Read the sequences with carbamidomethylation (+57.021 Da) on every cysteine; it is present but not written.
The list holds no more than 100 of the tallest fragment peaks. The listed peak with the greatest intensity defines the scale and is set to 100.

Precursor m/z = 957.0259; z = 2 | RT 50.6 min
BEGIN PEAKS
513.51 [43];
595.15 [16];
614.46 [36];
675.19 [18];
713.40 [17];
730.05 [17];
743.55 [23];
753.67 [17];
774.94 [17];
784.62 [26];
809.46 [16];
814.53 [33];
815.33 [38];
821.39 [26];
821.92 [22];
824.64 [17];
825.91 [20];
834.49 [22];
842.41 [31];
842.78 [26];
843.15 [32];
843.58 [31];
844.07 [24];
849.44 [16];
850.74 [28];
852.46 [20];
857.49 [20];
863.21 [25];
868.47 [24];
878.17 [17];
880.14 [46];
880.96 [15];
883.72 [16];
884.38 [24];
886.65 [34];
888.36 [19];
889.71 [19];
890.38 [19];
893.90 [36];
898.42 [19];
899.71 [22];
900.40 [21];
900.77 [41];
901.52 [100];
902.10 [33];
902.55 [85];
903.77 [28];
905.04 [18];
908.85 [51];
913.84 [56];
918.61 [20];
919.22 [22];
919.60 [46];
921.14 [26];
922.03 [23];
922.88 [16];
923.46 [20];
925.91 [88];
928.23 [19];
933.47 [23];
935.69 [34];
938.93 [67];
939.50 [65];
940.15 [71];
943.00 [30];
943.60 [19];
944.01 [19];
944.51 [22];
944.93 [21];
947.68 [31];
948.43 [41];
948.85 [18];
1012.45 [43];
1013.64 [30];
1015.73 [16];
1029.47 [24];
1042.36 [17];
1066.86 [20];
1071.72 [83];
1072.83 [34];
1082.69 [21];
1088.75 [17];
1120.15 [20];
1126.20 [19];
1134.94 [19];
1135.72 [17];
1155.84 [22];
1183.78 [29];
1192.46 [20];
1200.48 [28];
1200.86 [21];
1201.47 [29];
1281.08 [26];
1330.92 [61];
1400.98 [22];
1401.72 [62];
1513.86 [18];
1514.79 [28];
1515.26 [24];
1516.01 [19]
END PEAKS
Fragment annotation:
- y5, 614.46
- y6, 743.55
- y7, 814.53
- y8, 901.52
- y10, 1071.72
- y14, 1513.86
- b7, 713.40
- b8, 842.41
- b10, 1012.45
- precursor-H2O++, 948.43
- b10 13C, 1013.64
- y10 13C, 1072.83
Ranking:
#1 AAEKLAEEGISAEVINLR (secure)
Matched intensity: 17%
Bonds covered: 7 of 17
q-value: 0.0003
Precursor neutral mass: 1912.037 Da

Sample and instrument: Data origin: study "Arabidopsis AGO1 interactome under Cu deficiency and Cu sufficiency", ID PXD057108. Sample species: Arabidopsis thaliana. Experimental condition: strain: Col-0; material: seedlings; time: 12 days growth; extract: Strep-Tactin affinity purification of TST-AGO1 complexes. Proteins were subjected to digestion with trypsin. Which instrument and fragmentation? Orbitrap Fusion and CID. Expect fragment mass errors of up to 0.5 m/z.